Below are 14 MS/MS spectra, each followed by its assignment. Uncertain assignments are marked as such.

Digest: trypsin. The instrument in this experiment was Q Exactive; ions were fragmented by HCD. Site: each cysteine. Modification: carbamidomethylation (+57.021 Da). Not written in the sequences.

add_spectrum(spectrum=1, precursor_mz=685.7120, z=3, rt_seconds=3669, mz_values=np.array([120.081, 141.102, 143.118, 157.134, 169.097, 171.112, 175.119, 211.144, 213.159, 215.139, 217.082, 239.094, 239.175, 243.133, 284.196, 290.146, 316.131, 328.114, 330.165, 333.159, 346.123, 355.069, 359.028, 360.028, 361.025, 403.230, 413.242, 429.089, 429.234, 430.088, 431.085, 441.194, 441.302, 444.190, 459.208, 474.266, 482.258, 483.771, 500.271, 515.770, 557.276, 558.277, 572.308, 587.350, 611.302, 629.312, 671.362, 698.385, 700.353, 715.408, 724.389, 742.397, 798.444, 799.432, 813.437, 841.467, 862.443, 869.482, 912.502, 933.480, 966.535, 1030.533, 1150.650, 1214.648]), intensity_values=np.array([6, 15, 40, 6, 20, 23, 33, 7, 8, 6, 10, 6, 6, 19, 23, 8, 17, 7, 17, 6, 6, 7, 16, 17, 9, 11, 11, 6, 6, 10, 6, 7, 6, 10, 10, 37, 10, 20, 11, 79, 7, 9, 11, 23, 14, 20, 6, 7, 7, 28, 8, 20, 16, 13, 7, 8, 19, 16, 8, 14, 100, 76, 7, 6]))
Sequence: GIIESELVAIPAM(+15.99)QLALDR, 0.99
Chemical formula: C90H155N23O29S; Error: +2.9 ppm; Matched intensity: 86%; Cleavages seen: 17 of 18; Measured neutral mass: 2054.114 Da
Peak annotations: internal-PA-CO at 141.102, a2 at 143.118, internal-PA at 169.097, b2 at 171.112, y1 at 175.119, internal-IP at 211.144, internal-LV at 213.159, internal-IE-CO at 215.139, internal-ES at 217.082, internal-IE at 243.133, b3 at 284.196, y2 at 290.146, internal-PAM(+15.99) at 316.131, internal-ESE-H2O at 328.114, internal-IES at 330.165, internal-ESE at 346.123, y3 at 403.230, b4 at 413.242, internal-SELV at 429.234, internal-PAM(+15.99)Q at 444.190, internal-IESE at 459.208, y4 at 474.266, b5-H2O at 482.258, y9-CH4SO++ at 483.771, b5 at 500.271, y9++ at 515.770, internal-PAM(+15.99)QL at 557.276, y10++ at 572.308, y5 at 587.350, b6-H2O at 611.302, b6 at 629.312, y6-NH3 at 698.385, y6 at 715.408, b7-H2O at 724.389, b7 at 742.397, y7-CH4SO at 798.444, y15-NH3++ at 813.437, b8 at 841.467, y7 at 862.443, y8-CH4SO at 869.482, b9 at 912.502, y8 at 933.480, y9-CH4SO at 966.535, y9 at 1030.533, y11-CH4SO at 1150.650, y11 at 1214.648

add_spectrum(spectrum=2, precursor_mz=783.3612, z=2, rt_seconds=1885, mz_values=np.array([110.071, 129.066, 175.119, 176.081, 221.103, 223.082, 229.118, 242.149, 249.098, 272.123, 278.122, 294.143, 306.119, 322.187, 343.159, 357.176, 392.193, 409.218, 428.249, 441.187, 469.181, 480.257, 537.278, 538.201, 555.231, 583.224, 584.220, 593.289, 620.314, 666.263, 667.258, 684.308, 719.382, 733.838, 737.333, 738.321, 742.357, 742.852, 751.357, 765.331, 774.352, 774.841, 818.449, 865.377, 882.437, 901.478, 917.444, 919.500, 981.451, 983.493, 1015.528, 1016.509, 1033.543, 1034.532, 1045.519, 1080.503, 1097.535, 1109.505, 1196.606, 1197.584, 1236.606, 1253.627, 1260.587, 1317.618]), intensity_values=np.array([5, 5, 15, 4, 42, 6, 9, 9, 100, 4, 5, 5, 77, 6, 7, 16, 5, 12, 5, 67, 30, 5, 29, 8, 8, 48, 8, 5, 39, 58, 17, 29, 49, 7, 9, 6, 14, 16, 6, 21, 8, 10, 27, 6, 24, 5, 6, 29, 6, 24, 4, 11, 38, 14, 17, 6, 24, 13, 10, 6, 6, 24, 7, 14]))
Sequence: (-17.03)-QHGYNTVVM(+15.99)GASFR, 0.99
Chemical formula: C68H100N20O21S; Error: -0.9 ppm; Matched intensity: 79%; Cleavages seen: 12 of 13; Measured neutral mass: 1564.708 Da
Peak annotations: imm(H) at 110.071, internal-GA at 129.066, y1 at 175.119, a2 at 221.103, b2 at 249.098, a3 at 278.122, b3 at 306.119, y2 at 322.187, y7++ at 392.193, y3 at 409.218, a4 at 441.187, b4 at 469.181, y4 at 480.257, y5 at 537.278, a5 at 555.231, b5 at 583.224, y6-CH4SO at 620.314, b6-H2O at 666.263, y6 at 684.308, y7-CH4SO at 719.382, precursor-CH4SO++ at 751.357, b7-H2O at 765.331, precursor-H2O++ at 774.352, precursor-NH3++ at 774.841, y8-CH4SO at 818.449, b8-NH3 at 865.377, y8 at 882.437, y9-CH4SO at 919.500, y9 at 983.493, y10-CH4SO at 1033.543, y10-NH3 at 1080.503, y10 at 1097.535, y11-CH4SO at 1196.606, y12-CH4SO at 1253.627, y11 at 1260.587, y12 at 1317.618

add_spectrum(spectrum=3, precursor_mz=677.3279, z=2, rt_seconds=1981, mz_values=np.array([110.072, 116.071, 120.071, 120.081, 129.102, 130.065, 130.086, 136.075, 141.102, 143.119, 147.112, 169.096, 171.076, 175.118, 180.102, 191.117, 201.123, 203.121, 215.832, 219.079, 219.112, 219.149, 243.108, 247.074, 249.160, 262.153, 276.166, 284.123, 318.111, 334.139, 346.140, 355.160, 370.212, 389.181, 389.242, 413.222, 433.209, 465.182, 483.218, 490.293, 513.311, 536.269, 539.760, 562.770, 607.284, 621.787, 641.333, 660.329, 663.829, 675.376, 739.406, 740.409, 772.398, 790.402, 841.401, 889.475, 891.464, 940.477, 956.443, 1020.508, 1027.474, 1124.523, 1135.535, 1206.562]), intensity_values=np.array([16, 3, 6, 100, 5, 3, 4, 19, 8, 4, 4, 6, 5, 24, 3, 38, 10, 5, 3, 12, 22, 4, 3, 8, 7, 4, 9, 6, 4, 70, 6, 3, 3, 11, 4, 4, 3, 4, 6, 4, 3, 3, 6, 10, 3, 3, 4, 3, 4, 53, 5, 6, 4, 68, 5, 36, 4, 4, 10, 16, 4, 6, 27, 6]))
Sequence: FADMVDGQTITR, 0.99
Chemical formula: C57H92N16O20S; Error: +1.3 ppm; Matched intensity: 68%; Cleavages seen: 9 of 11; Measured neutral mass: 1352.641 Da
Peak annotations: imm(F) at 120.081, y1 at 175.118, a2 at 191.117, internal-DM-CO at 219.079, b2 at 219.112, internal-DM at 247.074, y2 at 276.166, internal-ADM at 318.111, b3 at 334.139, internal-DMV at 346.140, b4 at 465.182, y4 at 490.293, y6 at 675.376, y7-H2O at 772.398, y7 at 790.402, y8 at 889.475, y9 at 1020.508, y10 at 1135.535, y11 at 1206.562

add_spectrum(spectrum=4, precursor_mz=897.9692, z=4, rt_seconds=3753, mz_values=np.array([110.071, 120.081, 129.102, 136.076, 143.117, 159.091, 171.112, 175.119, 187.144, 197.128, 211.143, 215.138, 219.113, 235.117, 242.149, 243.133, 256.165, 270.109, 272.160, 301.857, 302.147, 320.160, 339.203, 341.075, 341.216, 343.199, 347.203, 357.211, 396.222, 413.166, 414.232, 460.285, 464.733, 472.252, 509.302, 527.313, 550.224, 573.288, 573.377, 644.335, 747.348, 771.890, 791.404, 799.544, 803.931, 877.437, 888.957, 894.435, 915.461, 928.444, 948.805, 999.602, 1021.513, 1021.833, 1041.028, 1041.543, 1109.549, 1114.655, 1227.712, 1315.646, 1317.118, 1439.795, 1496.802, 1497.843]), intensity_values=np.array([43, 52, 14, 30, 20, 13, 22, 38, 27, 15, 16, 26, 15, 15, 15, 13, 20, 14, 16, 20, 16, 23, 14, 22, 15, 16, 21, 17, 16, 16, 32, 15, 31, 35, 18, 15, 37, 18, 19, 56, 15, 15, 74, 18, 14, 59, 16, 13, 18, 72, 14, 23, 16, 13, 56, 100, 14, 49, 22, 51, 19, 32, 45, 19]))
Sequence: AALTGLFATLPDAEHPVVQDGETTILHFATPAER, 0.90
Chemical formula: C161H250N42O51; Error: +6.0 ppm; Matched intensity: 64%; Cleavages seen: 16 of 33; Measured neutral mass: 3587.848 Da
Peak annotations: imm(H) at 110.071, imm(F) at 120.081, internal-GL-CO at 143.117, internal-GL at 171.112, y1 at 175.119, internal-LT-CO at 187.144, internal-PV at 197.128, internal-LP at 211.143, internal-LT at 215.138, internal-FA at 219.113, internal-HP at 235.117, b3 at 256.165, internal-LTG at 272.160, internal-FAT-H2O at 302.147, internal-FAT at 320.160, b4-H2O at 339.203, internal-ALTG at 343.199, b4 at 357.211, b5-H2O at 396.222, internal-PDAE at 413.166, b5 at 414.232, y8++ at 464.733, y4 at 472.252, b6-H2O at 509.302, b6 at 527.313, internal-PDAEH at 550.224, y5 at 573.288, y6 at 644.335, y14++ at 771.890, y7 at 791.404, y24+++ at 877.437, y26+++ at 948.805, y28+++ at 1021.513, y19++ at 1041.028, y9 at 1041.543, y20++ at 1109.549, y24++ at 1315.646

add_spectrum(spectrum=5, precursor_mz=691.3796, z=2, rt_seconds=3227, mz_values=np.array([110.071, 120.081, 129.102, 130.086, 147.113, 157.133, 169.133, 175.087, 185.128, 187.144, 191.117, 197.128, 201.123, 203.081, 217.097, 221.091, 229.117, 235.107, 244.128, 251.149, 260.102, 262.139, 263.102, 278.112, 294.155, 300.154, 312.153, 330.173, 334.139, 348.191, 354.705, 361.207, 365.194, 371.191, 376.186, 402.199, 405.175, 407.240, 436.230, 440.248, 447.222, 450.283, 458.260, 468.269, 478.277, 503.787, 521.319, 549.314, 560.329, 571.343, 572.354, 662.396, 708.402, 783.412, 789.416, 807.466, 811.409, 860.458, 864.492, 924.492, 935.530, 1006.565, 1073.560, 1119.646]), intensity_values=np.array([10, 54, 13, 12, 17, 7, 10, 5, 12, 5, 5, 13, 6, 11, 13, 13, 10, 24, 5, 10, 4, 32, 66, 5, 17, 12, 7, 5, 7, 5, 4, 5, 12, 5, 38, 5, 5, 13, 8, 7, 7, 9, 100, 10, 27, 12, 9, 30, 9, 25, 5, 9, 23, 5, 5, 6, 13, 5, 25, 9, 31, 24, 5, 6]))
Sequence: DFLRTSLLAAM(+15.99)K, 0.70
Measured neutral mass: 1380.745 Da
Peak annotations: imm(F) at 120.081, y1-H2O at 129.102, y1-NH3 at 130.086, y1 at 147.113, a2 at 235.107, b2 at 263.102, a3 at 348.191, b3 at 376.186, y9++ at 503.787, y10++ at 560.329, y6 at 662.396, y9 at 1006.565, y10 at 1119.646

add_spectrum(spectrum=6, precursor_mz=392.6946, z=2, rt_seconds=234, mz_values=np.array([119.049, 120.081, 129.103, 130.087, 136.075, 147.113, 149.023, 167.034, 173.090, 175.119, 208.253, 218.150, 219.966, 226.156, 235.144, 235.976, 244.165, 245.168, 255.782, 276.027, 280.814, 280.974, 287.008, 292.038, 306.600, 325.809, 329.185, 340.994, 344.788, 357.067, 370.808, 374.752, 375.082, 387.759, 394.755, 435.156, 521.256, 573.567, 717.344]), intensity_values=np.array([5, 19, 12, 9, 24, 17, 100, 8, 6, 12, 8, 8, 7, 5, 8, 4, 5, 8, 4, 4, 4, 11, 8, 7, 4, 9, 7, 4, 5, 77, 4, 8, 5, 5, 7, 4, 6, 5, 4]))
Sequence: not identified
Measured neutral mass: 783.375 Da

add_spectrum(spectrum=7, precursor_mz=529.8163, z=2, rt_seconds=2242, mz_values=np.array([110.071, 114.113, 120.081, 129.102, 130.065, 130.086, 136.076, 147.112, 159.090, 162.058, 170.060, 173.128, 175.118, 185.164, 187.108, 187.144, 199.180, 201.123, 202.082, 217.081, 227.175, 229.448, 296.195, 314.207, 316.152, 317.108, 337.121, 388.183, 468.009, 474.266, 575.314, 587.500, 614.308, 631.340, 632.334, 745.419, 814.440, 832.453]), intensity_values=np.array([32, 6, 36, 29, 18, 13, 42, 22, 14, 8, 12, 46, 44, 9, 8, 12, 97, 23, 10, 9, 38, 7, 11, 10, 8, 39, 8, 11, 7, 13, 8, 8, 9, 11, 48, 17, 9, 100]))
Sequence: LLSLGTVAER, 0.95
Chemical formula: C46H83N13O15; Error: +4.6 ppm; Matched intensity: 54%; Cleavages seen: 6 of 9; Measured neutral mass: 1057.618 Da
Peak annotations: internal-LS-CO at 173.128, y1 at 175.118, a2 at 199.180, internal-LS at 201.123, b2 at 227.175, b3-H2O at 296.195, b3 at 314.207, y4 at 474.266, y5 at 575.314, y6 at 632.334, y7 at 745.419, y8-H2O at 814.440, y8 at 832.453

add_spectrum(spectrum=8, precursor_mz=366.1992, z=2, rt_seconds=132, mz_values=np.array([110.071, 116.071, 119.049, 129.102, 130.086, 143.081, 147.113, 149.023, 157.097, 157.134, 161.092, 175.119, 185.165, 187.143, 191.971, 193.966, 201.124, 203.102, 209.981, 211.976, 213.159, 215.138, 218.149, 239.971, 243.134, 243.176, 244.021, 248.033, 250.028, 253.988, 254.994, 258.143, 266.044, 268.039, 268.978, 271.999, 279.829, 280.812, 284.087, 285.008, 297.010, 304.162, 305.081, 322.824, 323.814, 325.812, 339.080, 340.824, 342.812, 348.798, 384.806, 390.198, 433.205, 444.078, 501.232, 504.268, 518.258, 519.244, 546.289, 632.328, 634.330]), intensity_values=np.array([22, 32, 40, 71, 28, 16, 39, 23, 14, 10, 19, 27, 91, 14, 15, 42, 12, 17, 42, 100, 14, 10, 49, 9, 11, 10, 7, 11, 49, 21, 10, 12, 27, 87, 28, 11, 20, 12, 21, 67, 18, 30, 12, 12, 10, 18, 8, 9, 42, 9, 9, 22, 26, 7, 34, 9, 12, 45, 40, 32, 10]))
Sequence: VIEGDAK, 0.90
Chemical formula: C31H54N8O12; Error: -3.1 ppm; Matched intensity: 28%; Cleavages seen: 5 of 6; Measured neutral mass: 730.384 Da
Peak annotations: y1-H2O at 129.102, y1-NH3 at 130.086, y1 at 147.113, a2 at 185.165, y2-NH3 at 201.124, b2 at 213.159, y2 at 218.149, y4 at 390.198, y5-H2O at 501.232, y5 at 519.244, y6 at 632.328

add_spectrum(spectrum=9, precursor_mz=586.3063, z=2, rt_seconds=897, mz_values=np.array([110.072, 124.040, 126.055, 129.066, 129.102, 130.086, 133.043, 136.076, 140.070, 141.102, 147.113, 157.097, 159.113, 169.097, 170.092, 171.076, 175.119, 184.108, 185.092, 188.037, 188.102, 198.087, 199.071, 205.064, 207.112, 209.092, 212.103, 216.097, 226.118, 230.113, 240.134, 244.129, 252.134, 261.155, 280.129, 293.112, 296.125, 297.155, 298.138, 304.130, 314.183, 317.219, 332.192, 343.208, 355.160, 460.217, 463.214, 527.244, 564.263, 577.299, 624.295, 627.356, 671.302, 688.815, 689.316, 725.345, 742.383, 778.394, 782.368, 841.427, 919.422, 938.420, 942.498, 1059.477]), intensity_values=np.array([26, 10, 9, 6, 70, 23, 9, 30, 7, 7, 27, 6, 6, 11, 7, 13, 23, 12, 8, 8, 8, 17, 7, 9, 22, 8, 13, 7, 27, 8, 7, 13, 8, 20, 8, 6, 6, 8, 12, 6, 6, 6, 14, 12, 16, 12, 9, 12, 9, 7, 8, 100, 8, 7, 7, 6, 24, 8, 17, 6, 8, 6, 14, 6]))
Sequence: QTTVDPVQQR, 0.70
Measured neutral mass: 1170.598 Da
Peak annotations: y1 at 175.119, b2-H2O at 212.103, b2 at 230.113, y5++ at 314.183, b5-H2O at 527.244, precursor-H2O++ at 577.299, b6-H2O at 624.295, y5 at 627.356, y6 at 742.383, y8 at 942.498

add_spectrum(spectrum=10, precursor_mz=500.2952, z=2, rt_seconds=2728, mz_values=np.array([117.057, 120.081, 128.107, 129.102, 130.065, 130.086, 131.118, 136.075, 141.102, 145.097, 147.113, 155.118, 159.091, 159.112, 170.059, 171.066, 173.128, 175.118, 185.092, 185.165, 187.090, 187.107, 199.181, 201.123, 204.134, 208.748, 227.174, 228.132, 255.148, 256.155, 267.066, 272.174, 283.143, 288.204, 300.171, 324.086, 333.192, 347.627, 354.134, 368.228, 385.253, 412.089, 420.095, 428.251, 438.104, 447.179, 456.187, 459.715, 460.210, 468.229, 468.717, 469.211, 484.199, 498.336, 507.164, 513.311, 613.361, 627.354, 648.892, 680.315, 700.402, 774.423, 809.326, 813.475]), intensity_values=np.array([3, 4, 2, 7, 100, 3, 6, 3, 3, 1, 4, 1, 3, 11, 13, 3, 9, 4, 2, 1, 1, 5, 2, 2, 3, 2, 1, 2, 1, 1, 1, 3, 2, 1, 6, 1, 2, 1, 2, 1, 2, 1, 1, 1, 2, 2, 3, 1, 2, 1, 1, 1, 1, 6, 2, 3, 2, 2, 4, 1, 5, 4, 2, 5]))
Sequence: SVLSDLPLR, 0.98
Chemical formula: C44H78N12O14; Error: -0.2 ppm; Matched intensity: 15%; Cleavages seen: 7 of 8; Measured neutral mass: 998.576 Da
Peak annotations: a2 at 159.112, y1 at 175.118, b2 at 187.107, y2 at 288.204, y3-NH3 at 368.228, y3 at 385.253, y4 at 498.336, y5 at 613.361, y6 at 700.402, y7 at 813.475

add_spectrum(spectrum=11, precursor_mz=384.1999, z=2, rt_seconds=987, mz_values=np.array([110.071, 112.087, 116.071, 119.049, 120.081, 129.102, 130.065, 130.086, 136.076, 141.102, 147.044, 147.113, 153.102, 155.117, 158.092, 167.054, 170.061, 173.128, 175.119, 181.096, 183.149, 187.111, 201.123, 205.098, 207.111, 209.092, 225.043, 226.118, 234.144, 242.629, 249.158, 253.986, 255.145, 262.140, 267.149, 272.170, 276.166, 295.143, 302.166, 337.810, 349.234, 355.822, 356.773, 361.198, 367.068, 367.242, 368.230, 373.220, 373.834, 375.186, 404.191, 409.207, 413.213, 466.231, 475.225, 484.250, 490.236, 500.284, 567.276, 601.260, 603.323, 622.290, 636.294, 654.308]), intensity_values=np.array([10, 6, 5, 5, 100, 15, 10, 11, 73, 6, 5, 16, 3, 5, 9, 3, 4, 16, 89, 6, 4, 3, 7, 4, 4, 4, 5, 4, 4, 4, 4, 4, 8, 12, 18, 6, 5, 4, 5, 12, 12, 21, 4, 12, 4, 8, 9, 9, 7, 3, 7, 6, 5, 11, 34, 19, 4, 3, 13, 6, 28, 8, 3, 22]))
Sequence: LSTGFDK, 0.95
Chemical formula: C34H54N8O12; Error: -1.1 ppm; Matched intensity: 30%; Cleavages seen: 6 of 6; Measured neutral mass: 766.385 Da
Peak annotations: imm(F) at 120.081, y1-H2O at 129.102, y1-NH3 at 130.086, y1 at 147.113, a2 at 173.128, b2 at 201.123, y2 at 262.140, y3 at 409.207, y4 at 466.231, y5 at 567.276, y6-H2O at 636.294, y6 at 654.308

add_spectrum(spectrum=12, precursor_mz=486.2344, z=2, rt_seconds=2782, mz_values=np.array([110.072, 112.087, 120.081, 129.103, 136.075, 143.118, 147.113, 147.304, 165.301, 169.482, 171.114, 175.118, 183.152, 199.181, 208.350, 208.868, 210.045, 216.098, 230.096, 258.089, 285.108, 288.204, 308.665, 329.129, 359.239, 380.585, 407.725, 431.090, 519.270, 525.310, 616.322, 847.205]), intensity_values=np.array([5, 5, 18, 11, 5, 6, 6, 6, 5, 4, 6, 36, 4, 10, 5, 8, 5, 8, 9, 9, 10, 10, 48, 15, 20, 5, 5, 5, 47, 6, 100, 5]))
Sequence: no confident match
Measured neutral mass: 970.454 Da

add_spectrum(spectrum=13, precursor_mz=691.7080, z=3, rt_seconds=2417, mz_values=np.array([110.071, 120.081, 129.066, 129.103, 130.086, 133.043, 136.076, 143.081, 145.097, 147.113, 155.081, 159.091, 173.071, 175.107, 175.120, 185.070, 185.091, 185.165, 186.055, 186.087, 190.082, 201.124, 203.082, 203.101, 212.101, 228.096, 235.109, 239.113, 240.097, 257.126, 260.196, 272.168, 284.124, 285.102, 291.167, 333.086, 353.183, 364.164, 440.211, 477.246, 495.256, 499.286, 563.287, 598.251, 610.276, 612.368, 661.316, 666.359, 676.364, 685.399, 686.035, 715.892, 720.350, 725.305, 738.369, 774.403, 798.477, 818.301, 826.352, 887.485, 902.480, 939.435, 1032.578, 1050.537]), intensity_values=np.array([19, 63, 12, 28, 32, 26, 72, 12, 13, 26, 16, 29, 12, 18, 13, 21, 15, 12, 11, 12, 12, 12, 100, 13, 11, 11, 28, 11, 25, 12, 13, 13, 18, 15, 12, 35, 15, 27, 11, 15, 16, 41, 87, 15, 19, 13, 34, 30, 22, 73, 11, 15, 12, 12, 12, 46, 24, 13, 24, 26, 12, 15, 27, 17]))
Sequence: QQLSWVGQNPHLPAQTLR, 0.90
Chemical formula: C92H145N29O26; Error: +5.1 ppm; Matched intensity: 21%; Cleavages seen: 7 of 17; Measured neutral mass: 2072.102 Da
Peak annotations: imm(H) at 110.071, imm(W) at 159.091, y1 at 175.120, b2-H2O at 239.113, b2-NH3 at 240.097, b2 at 257.126, b3-NH3 at 353.183, b4-NH3 at 440.211, y12++ at 666.359, y6 at 685.399, precursor-NH3+++ at 686.035, y13++ at 715.892, y7 at 798.477, y9 at 1032.578

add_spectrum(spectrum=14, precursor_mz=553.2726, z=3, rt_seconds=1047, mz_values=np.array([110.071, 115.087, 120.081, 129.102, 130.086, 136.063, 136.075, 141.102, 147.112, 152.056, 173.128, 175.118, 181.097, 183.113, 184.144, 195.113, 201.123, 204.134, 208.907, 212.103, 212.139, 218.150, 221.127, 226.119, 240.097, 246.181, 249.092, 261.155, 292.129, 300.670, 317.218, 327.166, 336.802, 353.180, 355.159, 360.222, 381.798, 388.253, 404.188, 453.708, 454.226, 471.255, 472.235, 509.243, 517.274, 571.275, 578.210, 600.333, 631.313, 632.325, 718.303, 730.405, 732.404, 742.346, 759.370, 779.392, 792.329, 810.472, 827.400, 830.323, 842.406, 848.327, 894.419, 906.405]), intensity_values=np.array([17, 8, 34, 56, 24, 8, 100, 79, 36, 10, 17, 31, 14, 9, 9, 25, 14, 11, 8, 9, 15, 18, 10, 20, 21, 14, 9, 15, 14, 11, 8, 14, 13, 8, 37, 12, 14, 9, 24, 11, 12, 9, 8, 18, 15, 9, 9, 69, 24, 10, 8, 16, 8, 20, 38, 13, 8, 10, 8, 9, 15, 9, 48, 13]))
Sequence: not identified
Measured neutral mass: 1656.796 Da